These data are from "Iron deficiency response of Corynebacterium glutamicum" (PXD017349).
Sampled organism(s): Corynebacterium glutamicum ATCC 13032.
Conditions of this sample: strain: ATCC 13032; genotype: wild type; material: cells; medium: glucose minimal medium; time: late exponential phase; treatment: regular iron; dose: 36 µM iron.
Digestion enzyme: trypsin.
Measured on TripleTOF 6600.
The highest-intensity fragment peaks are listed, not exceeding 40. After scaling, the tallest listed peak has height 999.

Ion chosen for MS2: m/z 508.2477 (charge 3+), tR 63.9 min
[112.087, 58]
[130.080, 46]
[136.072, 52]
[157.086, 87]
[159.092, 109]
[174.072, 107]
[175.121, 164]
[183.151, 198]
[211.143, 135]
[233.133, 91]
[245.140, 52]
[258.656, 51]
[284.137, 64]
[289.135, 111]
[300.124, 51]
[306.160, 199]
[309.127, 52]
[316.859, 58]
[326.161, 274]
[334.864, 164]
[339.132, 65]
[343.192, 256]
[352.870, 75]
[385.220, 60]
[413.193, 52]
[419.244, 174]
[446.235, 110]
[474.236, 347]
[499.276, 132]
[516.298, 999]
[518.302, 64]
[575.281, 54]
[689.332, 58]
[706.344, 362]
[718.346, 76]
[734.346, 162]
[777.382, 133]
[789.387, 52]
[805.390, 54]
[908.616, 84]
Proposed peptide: WRMPYASDPIMR
Certainty: 99%
Modified residues: none
Theoretical neutral mass: 1521.7221 Da
Explained intensity: 67%
Bond coverage: 8 of 11
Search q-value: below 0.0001
Protein match: Acetyl-CoA hydrolase (Cgl2569, Q8NMK4)
Location: 99-110
Taxon: Corynebacterium glutamicum
Order not fixed by the main ion series: W1-R2, P4-Y5, S7-D8
Ion assignments: y1 = 175.121, y2 = 306.160, y3 = 419.244, y4 = 516.298, y4++ = 258.656, y6 = 718.346, y7 = 789.387, b2 = 343.192, b3 = 474.236, b5 = 734.346, b6 = 805.390, y2-NH3 = 289.135, y4-NH3 = 499.276, b2-NH3 = 326.161, a3 = 446.235, PI-CO internal = 183.151, PI internal = 211.143, Imm-R-NH3 = 112.087, Imm-W = 159.092